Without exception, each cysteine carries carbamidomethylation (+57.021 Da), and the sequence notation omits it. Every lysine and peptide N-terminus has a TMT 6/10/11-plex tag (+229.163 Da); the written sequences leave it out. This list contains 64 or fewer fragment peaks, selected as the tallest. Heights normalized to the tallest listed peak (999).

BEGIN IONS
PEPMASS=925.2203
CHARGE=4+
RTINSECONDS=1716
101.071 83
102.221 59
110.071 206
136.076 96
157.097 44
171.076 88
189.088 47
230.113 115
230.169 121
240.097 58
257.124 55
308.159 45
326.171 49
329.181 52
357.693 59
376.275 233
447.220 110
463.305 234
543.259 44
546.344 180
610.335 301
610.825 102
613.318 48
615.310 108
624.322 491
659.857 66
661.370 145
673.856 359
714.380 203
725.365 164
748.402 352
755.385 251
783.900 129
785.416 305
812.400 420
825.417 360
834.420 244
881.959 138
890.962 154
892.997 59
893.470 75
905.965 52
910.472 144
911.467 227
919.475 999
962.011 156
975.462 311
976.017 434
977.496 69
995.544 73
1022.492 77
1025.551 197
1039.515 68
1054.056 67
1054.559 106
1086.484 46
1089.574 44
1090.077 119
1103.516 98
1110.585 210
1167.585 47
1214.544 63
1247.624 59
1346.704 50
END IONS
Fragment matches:
- y1 +K, 376.275
- y2 +S, 463.305
- y3 +M[Oxidation], 610.335
- y4 +D, 725.365
- y5 +S, 812.400
- y6 +Y, 975.462
- y7 +Q, 1103.516
- b2 +GC, 447.220
- b4 +PA, 615.310
- b5 +V, 714.380
- b6 +A, 785.416
- b8 +PI, 995.544
- b9 +D, 1110.585
- b10 +H, 1247.624
- b10^2, 624.322
- b11 +V, 1346.704
- b11^2, 673.856
- b12^2 +Y, 755.385
- b13^2 +G, 783.900
- b14^2 +T, 834.420
- b15^2 +L, 890.962
- b16^2 +G, 919.475
- b17^2 +I, 976.017
- b18^2 +V, 1025.551
- b19^2 +G, 1054.056
- b20^2 +A, 1089.574
- y3-CH4SO, 546.344
- y4-CH4SO, 661.370
- y5-CH4SO, 748.402
- y6-CH4SO, 911.467
- y7-NH3, 1086.484
- y7-H2O^2, 543.259
- y8-NH3, 1214.544
- y20-H2O^2, 1167.585
- b14-H2O^2, 825.417
- b15-H2O^2, 881.959
- b16-H2O^2, 910.472
- internal-VG, 157.097
- internal-TS-H2O, 171.076
- internal-TS, 189.088
- internal-TQ, 230.113
- internal-QQ, 257.124
- internal-PID, 326.171
- internal-GTLG, 329.181
- immonium Q, 101.071
- immonium H, 110.071
- immonium Y, 136.076
- tag ion, 230.169
- b19^2 iso1, 1054.559
Candidate: GCPAVAPIDHVYGTLGIVGATSTQQYSDM[Oxidation]SK, 0.99
Formula: C155[13C]8H259N39[15N]2O52S2 | Monoisotopic mass: 3696.8533 Da | Share of listed intensity explained: 89% | Bonds covered: 24 of 30 | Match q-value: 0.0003 | From protein: Periostin (POSTN, A0A3Q2U321) | Location: 92-122 | Protein's organism: Gallus gallus | Order not fixed by the main ion series: G1-C2, P3-A4, P7-I8, T21-Q24

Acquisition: Sampled organism(s): Gallus gallus. The protein sample was treated with trypsin for digestion. Acquisition details: instrument Q Exactive Plus, fragmentation HCD.